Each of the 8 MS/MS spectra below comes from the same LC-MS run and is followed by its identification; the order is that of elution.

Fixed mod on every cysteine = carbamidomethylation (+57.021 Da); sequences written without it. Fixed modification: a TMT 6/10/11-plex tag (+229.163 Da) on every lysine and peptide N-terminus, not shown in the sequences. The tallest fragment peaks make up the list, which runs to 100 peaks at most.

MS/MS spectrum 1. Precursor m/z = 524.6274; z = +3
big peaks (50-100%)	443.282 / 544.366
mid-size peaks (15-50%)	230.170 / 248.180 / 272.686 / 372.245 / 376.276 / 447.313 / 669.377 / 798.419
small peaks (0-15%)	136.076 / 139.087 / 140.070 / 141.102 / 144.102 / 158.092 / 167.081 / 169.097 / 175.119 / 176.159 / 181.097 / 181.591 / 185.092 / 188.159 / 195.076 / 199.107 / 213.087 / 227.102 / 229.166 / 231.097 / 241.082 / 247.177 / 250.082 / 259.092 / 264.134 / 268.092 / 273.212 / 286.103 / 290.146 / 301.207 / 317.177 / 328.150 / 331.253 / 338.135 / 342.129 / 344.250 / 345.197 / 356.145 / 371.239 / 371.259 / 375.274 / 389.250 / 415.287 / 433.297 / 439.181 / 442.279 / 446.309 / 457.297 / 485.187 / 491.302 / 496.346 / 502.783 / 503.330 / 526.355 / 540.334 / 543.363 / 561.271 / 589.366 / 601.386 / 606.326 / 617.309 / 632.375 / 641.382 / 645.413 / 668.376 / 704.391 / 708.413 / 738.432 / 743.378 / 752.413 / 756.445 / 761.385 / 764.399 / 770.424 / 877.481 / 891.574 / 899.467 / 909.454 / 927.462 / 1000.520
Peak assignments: {"y1": 376.276, "y2": 447.313, "y3": 544.366, "y3^2": 272.686, "y4": 645.413, "b1": 301.207, "b2": 372.245, "b3": 443.282, "b4": 540.334, "b5": 669.377, "b6": 798.419, "b7": 927.462, "y3-H2O": 526.355, "y5-H2O": 756.445, "b7-H2O": 909.454, "a1": 273.212, "a2": 344.250, "a3": 415.287, "a5": 641.382, "a6": 770.424, "a7": 899.467, "internal AP-CO": 141.102, "internal AP": 169.097, "internal TP-H2O": 181.097, "internal TP": 199.107, "internal ET-H2O": 213.087, "internal PE": 227.102, "internal ET": 231.097, "internal EE-H2O": 241.082, "internal EE": 259.092, "internal ETP": 328.150, "internal PEE-H2O": 338.135, "internal PEE": 356.145, "internal PEEE": 485.187, "tag ion": 230.170}
Hits:
  AAAPEEETPAK	almost certain, 99%
Modifications: only the fixed ones
Calculated mass: 1570.8608 Da
Species: Rattus norvegicus

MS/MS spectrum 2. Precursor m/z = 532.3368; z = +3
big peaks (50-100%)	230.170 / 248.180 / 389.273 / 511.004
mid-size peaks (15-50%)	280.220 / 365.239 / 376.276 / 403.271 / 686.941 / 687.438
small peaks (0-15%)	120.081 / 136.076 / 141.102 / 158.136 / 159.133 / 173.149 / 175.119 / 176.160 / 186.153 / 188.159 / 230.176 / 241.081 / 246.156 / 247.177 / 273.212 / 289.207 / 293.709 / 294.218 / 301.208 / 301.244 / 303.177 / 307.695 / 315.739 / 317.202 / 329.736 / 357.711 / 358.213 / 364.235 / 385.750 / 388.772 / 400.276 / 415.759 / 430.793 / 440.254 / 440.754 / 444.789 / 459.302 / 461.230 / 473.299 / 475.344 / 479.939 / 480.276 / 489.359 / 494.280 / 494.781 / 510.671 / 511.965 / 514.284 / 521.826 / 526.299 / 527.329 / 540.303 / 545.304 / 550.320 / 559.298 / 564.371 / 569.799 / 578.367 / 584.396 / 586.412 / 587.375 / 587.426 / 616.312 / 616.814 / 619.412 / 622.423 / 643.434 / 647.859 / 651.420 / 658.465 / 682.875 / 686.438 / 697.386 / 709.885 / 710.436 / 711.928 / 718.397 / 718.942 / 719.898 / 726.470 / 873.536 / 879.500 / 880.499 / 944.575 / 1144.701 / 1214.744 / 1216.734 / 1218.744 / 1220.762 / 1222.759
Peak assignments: {"y1": 376.276, "y2": 489.359, "y3": 586.412, "y3^2": 293.709, "y4": 643.434, "b1": 587.426, "b1^2": 294.218, "b2": 658.465, "b2^2": 329.736, "b3^2": 403.271, "y5-CH4SO": 726.470, "y6-CH4SO": 873.536, "y7-CH4SO": 944.575, "precursor-CH4SO^3": 511.004, "imm(F)": 120.081, "tag ion": 230.170}
Hits:
  KAFM(ox)GPLK	highly likely, 90%
Modifications: oxidation on M4
Calculated mass: 1593.9885 Da
Species: Rattus norvegicus

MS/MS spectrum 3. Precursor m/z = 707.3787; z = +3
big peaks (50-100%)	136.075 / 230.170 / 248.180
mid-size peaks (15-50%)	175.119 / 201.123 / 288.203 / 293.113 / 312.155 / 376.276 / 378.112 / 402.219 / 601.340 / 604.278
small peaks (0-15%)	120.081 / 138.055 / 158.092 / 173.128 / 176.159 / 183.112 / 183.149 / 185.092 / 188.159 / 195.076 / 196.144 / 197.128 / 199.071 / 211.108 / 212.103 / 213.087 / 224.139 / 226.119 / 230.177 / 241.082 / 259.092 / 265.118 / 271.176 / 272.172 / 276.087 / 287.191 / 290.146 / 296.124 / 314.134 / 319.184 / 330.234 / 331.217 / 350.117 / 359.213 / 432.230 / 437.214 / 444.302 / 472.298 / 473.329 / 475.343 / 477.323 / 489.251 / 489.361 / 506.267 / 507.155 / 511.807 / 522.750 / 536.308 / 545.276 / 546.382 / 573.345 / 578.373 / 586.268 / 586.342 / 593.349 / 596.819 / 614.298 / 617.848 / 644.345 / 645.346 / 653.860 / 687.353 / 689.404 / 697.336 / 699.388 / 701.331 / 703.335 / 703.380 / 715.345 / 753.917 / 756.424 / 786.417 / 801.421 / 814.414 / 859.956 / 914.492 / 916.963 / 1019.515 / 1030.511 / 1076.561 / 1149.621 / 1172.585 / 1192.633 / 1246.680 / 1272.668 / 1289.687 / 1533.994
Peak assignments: {"y1": 175.119, "y2": 288.203, "y6": 756.424, "y11^2": 653.860, "y13^2": 753.917, "y15^2": 859.956, "b1": 287.191, "b2": 402.219, "b4": 614.298, "b5": 715.345, "b6": 814.414, "b15^2": 916.963, "y1-NH3": 158.092, "y2-NH3": 271.176, "y10-NH3": 1192.633, "y10-NH3^2": 596.819, "y11-NH3": 1289.687, "y11-NH3^2": 645.346, "b5-H2O": 697.336, "a5": 687.353, "a6": 786.417, "tag ion": 230.170}
Hits:
  GDPDTVPPAERPLEELR	almost certain, 99%
Modifications: only the fixed ones
Calculated mass: 2119.1112 Da
Species: Rattus norvegicus

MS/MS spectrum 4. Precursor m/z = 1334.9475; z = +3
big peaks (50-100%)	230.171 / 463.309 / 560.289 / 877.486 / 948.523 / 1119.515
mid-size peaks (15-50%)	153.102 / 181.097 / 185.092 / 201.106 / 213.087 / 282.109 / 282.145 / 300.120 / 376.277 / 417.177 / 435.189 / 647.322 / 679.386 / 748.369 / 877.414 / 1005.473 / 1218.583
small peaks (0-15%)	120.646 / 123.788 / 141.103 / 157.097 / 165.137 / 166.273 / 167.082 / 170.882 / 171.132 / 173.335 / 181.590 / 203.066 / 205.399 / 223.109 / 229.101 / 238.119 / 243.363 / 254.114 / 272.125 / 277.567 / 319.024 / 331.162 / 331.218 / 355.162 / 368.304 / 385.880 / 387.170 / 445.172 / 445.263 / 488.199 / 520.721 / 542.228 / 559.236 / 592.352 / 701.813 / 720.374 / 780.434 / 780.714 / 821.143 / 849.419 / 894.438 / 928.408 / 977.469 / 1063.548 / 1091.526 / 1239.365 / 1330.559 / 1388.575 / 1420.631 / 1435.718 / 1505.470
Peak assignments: {"y1": 376.277, "y2": 463.309, "y3": 592.352, "y4": 679.386, "y5": 780.434, "y6": 877.486, "y7": 948.523, "y8": 1063.548, "y12": 1435.718, "b1": 331.218, "b2": 445.263, "b3": 560.289, "b4": 647.322, "b5": 748.369, "b6": 877.414, "b7": 1005.473, "b8": 1119.515, "b9": 1218.583, "b11": 1420.631, "a5": 720.374, "a6": 849.419, "a8": 1091.526, "internal PS-CO": 157.097, "internal PS-H2O": 167.082, "internal PS": 185.092, "internal PM-CO": 201.106, "internal DS": 203.066, "internal PD": 213.087, "internal PM": 229.101, "internal PSS-H2O": 254.114, "internal PSS": 272.125, "internal PDS-H2O": 282.109, "internal PDS": 300.120, "internal GTPM": 387.170, "internal PSSTD": 488.199, "internal PSSTDA": 559.236, "tag ion": 230.171}
Hits:
  TNDSTEQNVSDGTPMPDSYPTTPSSTDAPTSESK	almost certain, 99%
Modifications: only the fixed ones
Calculated mass: 4001.8214 Da

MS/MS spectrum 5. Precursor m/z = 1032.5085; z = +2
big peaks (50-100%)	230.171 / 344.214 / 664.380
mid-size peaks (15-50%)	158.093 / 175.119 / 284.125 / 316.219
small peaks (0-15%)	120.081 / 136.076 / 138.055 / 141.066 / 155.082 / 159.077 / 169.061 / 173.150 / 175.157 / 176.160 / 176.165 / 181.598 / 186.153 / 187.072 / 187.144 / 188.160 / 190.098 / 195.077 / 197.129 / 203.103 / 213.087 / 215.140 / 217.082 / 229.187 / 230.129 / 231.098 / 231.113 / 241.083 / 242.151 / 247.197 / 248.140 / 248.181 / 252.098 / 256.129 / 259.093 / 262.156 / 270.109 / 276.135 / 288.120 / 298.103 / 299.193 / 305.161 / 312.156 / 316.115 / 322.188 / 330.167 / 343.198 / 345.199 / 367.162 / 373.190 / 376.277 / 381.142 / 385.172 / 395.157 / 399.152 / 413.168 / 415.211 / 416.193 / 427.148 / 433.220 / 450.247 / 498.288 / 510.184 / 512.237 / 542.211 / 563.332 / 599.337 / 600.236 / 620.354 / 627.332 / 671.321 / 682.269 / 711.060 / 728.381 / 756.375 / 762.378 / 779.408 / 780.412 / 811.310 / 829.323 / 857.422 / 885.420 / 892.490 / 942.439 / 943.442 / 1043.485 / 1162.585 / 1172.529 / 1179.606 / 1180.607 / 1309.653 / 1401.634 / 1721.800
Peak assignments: {"y1": 175.119, "y2": 322.188, "y3": 450.247, "y4": 563.332, "y5": 664.380, "y6": 779.408, "y7": 892.490, "y10": 1179.606, "b1": 344.214, "b3": 498.288, "b4": 627.332, "b5": 756.375, "b6": 885.420, "b7": 942.439, "b8": 1043.485, "b9": 1172.529, "y1-NH3": 158.093, "y2-NH3": 305.161, "y3-NH3": 433.220, "y6-NH3": 762.378, "y10-NH3": 1162.585, "a1": 316.219, "a4": 599.337, "a5": 728.381, "a6": 857.422, "internal EGT-H2O": 270.109, "internal PGE": 284.125, "internal EGT": 288.120, "internal GEE-H2O": 298.103, "internal IDT-H2O": 312.156, "internal GEE": 316.115, "internal IDT": 330.167, "internal TLQ": 343.198, "internal PGEE": 413.168, "internal PGEEE": 542.211, "imm(F)": 120.081, "tag ion": 230.171, "y10+i": 1180.607}
Hits:
  NPGEEEGTEIDTLQFR	almost certain, 99%
Modifications: only the fixed ones
Calculated mass: 2063.0010 Da

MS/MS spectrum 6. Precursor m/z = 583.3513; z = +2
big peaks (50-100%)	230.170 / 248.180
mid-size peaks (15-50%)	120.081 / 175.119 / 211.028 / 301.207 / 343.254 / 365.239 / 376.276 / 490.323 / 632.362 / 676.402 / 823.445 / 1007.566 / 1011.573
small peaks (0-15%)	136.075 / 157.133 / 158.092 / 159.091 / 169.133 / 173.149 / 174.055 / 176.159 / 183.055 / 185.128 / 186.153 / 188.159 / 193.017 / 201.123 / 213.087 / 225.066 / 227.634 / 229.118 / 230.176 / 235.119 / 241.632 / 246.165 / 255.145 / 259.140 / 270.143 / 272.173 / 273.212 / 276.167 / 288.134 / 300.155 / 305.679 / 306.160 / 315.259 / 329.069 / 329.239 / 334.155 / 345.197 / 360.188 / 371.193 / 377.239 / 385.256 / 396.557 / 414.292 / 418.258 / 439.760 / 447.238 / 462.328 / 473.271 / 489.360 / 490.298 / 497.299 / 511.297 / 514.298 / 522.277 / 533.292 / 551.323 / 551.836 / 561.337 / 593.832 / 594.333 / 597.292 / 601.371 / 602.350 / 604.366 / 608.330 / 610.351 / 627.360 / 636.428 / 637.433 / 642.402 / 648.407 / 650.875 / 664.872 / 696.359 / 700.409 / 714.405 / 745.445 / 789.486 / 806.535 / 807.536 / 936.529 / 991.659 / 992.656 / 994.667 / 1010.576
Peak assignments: {"y1": 175.119, "y2": 276.167, "y4": 490.298, "y6": 823.445, "b1": 343.254, "b2": 490.323, "b3": 676.402, "b4": 789.486, "y1-NH3": 158.092, "y2-NH3": 259.140, "y3-NH3": 360.188, "y4-NH3": 473.271, "a1": 315.259, "a2": 462.328, "a3": 648.407, "internal FWL": 447.238, "imm(F)": 120.081, "imm(W)": 159.091, "tag ion": 230.170}
Hits:
  IFWLTTR	almost certain, 98%
Modifications: only the fixed ones
Calculated mass: 1164.6858 Da
Species: Rattus norvegicus

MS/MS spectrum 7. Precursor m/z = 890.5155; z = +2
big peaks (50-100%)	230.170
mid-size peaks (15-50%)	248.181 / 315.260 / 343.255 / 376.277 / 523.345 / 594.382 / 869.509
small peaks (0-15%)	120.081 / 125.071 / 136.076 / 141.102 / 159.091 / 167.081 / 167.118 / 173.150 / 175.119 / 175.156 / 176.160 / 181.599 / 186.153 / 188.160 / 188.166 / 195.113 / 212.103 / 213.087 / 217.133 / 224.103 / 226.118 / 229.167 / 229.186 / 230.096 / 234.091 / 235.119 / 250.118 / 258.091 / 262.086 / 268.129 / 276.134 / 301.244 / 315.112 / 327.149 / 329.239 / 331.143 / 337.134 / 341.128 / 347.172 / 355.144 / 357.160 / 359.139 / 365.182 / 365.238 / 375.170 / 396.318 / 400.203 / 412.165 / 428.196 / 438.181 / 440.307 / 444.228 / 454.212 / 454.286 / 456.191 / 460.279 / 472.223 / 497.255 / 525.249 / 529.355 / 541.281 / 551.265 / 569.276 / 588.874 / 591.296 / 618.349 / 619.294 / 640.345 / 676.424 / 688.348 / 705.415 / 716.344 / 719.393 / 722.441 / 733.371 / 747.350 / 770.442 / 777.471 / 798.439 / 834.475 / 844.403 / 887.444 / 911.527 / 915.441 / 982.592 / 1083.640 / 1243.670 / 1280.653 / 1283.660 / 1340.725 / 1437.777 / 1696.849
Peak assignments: {"y1": 376.277, "y2": 523.345, "y3": 594.382, "y4": 722.441, "y5": 869.509, "y6": 982.592, "y7": 1083.640, "y8": 1243.670, "y9": 1340.725, "y10": 1437.777, "y10^2": 719.393, "b1": 343.255, "b2": 440.307, "b5": 798.439, "b6": 911.527, "y4-NH3": 705.415, "a1": 315.260, "a5": 770.442, "internal PCT-H2O": 341.128, "internal FQA": 347.172, "internal PPC": 355.144, "internal CTI-H2O": 357.160, "internal PCT": 359.139, "internal CTI": 375.170, "internal PPCT": 456.191, "internal PCTI": 472.223, "internal PPCTI": 569.276, "internal PCTIF": 619.294, "internal PPCTIF": 716.344, "internal PCTIFQ": 747.350, "imm(F)": 120.081, "tag ion": 230.170}
Hits:
  LPPCTIFQAFK	almost certain, 99%
Modifications: only the fixed ones
Calculated mass: 1779.0159 Da

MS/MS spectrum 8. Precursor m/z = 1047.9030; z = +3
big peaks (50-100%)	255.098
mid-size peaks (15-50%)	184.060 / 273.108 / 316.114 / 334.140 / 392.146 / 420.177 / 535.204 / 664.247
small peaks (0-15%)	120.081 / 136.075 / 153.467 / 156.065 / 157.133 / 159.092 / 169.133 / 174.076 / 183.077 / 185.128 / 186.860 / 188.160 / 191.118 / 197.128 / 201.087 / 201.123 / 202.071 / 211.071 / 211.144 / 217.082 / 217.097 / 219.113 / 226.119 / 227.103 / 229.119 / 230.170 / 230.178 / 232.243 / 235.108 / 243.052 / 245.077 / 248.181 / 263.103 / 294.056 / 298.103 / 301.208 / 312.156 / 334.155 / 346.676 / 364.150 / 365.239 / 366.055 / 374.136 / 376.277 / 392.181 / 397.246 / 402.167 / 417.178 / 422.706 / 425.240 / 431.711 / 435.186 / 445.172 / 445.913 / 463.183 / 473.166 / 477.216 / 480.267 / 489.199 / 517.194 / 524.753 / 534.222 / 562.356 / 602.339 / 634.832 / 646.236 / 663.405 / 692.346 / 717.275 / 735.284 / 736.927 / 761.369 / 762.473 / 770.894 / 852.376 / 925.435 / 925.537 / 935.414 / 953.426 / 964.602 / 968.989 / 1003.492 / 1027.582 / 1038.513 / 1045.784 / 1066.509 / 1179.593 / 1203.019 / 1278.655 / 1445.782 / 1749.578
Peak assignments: {"y1": 376.277, "y2": 562.356, "y3": 663.405, "y4": 762.473, "y5": 925.537, "b2": 480.267, "b4": 692.346, "b5": 852.376, "b6": 953.426, "b7": 1066.509, "b8": 1179.593, "b9": 1278.655, "b6-H2O": 935.414, "a1": 365.239, "a6": 925.435, "a7": 1038.513, "imm(Y)": 136.075, "imm(W)": 159.092, "tag ion": 230.170}
Hits:
  YSPDCTIIVVSNPVDILTYVTWK	highly likely, 90%
Modifications: only the fixed ones
Calculated mass: 3140.6874 Da
Species: Rattus norvegicus

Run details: Sample origin: Rattus norvegicus. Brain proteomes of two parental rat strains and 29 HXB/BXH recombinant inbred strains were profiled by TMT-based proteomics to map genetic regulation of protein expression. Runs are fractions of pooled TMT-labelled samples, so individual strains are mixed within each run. Recorded for this sample: material: whole brain. The enzyme used for digestion was trypsin. The peptide ions were fragmented by HCD; the mass spectrometer was Orbitrap Fusion.